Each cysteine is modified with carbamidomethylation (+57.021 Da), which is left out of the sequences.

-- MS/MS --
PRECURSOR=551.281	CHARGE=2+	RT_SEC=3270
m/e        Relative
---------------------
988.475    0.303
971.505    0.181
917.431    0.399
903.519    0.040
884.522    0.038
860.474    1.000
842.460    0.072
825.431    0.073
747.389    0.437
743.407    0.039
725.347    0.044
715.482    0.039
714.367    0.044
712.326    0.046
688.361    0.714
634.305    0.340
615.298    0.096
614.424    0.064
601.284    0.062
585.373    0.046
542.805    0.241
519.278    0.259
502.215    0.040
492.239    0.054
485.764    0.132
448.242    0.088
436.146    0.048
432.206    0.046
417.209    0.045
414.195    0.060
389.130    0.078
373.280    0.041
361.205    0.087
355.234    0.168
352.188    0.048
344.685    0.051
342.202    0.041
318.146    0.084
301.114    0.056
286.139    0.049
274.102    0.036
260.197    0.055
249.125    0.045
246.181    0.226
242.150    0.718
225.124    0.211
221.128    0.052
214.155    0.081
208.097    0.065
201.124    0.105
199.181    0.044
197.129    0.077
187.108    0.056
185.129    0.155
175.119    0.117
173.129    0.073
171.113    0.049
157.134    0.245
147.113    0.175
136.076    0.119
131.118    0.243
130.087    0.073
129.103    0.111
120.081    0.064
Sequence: IAGGDPVMWR - 99%
Chemical formula: C49H76N14O13S; Intensity explained: 33%; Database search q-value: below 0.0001; Measured neutral mass: 1100.547 Da; Order not fixed by the main ion series: G4-D5, P6-V7, M8-W9
Peaks accounted for:
y1 175.119
y3 492.239
y5 688.361
y5^2+ 344.685
y8 917.431
y9 988.475
b2 185.129
b3 242.150
b5 414.195
a2 157.134
a3 214.155
int AGGD 301.114

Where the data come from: The biological material was derived from Moorella thermoacetica ATCC 39073. Protein cleavage by trypsin. Precursors were fragmented using HCD; instrument: Orbitrap Fusion Lumos.